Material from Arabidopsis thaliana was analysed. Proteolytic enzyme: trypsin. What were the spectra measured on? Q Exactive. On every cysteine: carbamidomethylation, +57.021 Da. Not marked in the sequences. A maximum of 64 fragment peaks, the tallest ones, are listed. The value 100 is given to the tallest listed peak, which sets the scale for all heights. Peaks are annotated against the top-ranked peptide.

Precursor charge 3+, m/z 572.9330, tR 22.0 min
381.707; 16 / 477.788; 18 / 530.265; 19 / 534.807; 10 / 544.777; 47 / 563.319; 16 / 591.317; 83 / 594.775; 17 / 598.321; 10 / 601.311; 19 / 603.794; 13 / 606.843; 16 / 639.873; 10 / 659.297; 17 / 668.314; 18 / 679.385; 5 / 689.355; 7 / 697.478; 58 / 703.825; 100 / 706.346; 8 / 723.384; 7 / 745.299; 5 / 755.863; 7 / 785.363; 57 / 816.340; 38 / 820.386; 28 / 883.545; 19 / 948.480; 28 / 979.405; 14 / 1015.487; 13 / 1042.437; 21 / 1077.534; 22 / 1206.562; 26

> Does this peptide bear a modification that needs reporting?
Nope.

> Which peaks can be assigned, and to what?
y(12)++ (703.825), y(5) (591.317), y(13)++ (785.363), y(7) (820.386), y(8) (948.480), y(10) (1206.562), y(9) (1077.534), y(9)-H2O++ (530.265), y(11)++ (668.314), y(11)-H2O++ (659.297), y(10)-H2O++ (594.775), y(10)++ (603.794), y(6) (706.346)

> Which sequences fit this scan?
FYAEEEKNDPEFAK
Confidence: 0.99

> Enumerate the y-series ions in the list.
y5, y6, y7, y8, y9, y10, y11, y12 and y13.